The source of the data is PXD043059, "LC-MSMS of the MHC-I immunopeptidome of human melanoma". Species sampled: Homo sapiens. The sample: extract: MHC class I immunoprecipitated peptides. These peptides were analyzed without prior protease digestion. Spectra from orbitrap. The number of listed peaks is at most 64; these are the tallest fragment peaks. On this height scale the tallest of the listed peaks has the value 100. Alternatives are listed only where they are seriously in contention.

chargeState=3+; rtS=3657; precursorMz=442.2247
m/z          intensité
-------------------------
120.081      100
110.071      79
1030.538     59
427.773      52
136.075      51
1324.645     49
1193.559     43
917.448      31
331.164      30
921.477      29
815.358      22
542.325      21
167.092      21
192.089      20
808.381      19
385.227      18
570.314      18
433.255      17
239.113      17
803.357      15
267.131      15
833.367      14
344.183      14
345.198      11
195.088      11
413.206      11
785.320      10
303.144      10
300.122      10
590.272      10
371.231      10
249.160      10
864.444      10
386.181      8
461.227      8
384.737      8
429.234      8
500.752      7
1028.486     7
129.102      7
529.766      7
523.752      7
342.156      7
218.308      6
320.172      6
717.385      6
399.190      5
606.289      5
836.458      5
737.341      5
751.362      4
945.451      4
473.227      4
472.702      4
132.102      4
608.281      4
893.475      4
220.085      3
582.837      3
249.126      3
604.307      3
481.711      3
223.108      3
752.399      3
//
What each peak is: 267.131 = y2+, 608.281 = y5+, 606.289 = y9++, 433.255 = b3+, 570.314 = b4+, 717.385 = b5+, 864.444 = b6+, 921.477 = b7+, 529.766 = b8++, 249.126 = y2-H2O+, 386.181 = y3-H2O+, 590.272 = y5-H2O+, 737.341 = y6-H2O+, 1193.559 = y9-H2O+, 249.160 = a2+, 836.458 = a6+, 893.475 = a7+, 167.092 = internal-GH-CO, 195.088 = internal-GH, 239.113 = internal-HT, 320.172 = internal-YR, 342.156 = internal-FGH, 110.071 = imm. H, 120.081 = imm. F, 136.075 = imm. Y
First choice: IYRHFFGHTF
Assignment confidence: 99%
Calculated mass: 1323.6513 Da
Intensity explained: 48%
Protein: Cell cycle progression protein 1 (CCPG1, Q9ULG6)
Position in protein: 729-738
Measured neutral mass: 1323.652 Da
Residues whose order the peaks leave open: Y2-R3, T9-F10